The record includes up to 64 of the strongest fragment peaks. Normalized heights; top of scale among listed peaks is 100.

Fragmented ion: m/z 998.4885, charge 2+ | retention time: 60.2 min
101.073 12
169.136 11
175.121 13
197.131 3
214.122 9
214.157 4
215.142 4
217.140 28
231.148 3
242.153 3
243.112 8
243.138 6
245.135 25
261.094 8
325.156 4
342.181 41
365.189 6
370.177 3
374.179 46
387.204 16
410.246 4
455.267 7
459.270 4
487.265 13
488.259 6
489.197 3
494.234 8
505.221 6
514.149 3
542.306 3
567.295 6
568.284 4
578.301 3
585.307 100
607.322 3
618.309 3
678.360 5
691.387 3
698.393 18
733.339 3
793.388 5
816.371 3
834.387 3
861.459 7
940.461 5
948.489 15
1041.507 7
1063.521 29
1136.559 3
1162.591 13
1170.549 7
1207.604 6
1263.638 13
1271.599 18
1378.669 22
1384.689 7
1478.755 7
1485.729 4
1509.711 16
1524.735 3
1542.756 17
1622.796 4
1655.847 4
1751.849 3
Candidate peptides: {"IMELMDTVDSYIPTPDR": "firm"}
Molecular formula: C86H138N20O30S2; Monoisotopic mass: 1994.9329 Da; Error: +14.8 ppm; Intensity explained: 64%; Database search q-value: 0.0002; Species: Carnobacterium divergens; Neutral mass: 1994.962 Da
Interpreted peaks: 175.121: y(1), 215.142: int EL-28, 217.140: a(2), 243.138: int EL, 245.135: b(2), 261.094: int ME, 370.177: y(3)-17, 374.179: b(3), 387.204: y(3), 459.270: a(4), 487.265: b(4), 505.221: int MELM, 567.295: y(5)-18, 568.284: y(5)-17, 585.307: y(5), 618.309: b(5), 698.393: y(6), 733.339: b(6), 816.371: b(7)-18, 834.387: b(7), 861.459: y(7), 948.489: y(8), 1063.521: y(9), 1162.591: y(10), 1263.638: y(11), 1378.669: y(12), 1509.711: y(13), 1622.796: y(14), 1751.849: y(15)
Apparently also in the isolation window: VNQIGTLTETFDAIEM(+15.99)AK, 2+, precursor 999.00. Ions: 214.122: b(2), 342.181: b(3), 365.189: y(3), 455.267: b(4), 494.234: y(4), 607.322: y(5), 678.360: y(6), 793.388: y(7), 940.461: y(8), 1041.507: y(9), 1170.549: y(10), 1271.599: y(11), 1384.689: y(12), 1485.729: y(13), 1542.756: y(14), 1655.847: y(15)

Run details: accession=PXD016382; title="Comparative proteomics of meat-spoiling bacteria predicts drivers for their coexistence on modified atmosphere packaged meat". Sample details: material: bacterial cells; medium: meat simulation medium; time: exponential growth phase. Peptides were generated by digestion with trypsin. The peptide ions were fragmented by HCD; the mass spectrometer was Q Exactive HF-X.